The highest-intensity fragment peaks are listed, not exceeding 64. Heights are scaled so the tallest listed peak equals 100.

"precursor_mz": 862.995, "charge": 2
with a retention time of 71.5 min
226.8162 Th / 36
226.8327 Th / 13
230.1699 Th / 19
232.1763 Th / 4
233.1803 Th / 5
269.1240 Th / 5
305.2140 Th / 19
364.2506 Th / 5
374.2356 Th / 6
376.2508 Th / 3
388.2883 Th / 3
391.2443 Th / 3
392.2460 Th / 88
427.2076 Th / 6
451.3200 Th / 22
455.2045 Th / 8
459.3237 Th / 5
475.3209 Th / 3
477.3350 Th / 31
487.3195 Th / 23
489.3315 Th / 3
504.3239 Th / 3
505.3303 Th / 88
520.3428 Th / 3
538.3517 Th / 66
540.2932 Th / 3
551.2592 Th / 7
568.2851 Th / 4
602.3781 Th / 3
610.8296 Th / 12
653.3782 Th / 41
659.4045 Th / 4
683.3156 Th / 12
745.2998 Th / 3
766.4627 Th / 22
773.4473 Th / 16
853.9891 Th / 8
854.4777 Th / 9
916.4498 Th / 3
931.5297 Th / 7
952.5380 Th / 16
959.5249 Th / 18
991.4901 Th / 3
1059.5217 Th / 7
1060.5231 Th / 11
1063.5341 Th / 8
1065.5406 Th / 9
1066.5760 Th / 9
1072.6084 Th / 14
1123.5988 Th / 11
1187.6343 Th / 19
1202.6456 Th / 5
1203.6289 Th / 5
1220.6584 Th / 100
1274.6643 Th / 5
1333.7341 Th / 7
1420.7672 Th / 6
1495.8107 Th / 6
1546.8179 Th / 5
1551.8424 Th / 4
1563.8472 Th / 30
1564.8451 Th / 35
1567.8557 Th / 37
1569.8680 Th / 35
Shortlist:
1. (+304.21)-SIPGNWIDSK(+304.21) (99%)
Calculated monoisotopic mass: 1723.9754 Da
Share of listed intensity explained: 68%
Bond coverage: 9 of 9
From protein: S-adenosylmethionine synthase (metK, Q6MPK2)
Species: Bdellovibrio bacteriovorus
Observed mass: 1723.975 Da
Annotation:
y1	451.3200
y2	538.3517
y3	653.3782
y4	766.4627
y5	952.5380
y6	1066.5760
y7	1123.5988
y8	1220.6584
y8++	610.8296
y9	1333.7341
b1	392.2460
b2	505.3303
b3	602.3781
b4	659.4045
b5	773.4473
b6	959.5249
b7	1072.6084
b8	1187.6343
b9	1274.6643
y2-H2O	520.3428
y8-H2O	1202.6456
y8-NH3	1203.6289
b2-H2O	487.3195
a1	364.2506
a2	477.3350
a6	931.5297
p-H2O++	853.9891
p-NH3++	854.4777
int(PGN)	269.1240
int(PGNW)	455.2045
int(PGNWI)	568.2851
int(PGNWID)	683.3156
tag ion	305.2140

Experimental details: The material is from Bdellovibrio bacteriovorus HD100. Sample conditions: strain: HD100 and K-12 MG1655; material: cell pellet; genotype: wild type; medium: Ca/HEPES buffer. Proteins were digested with trypsin. Acquisition instrument: Orbitrap Fusion Lumos.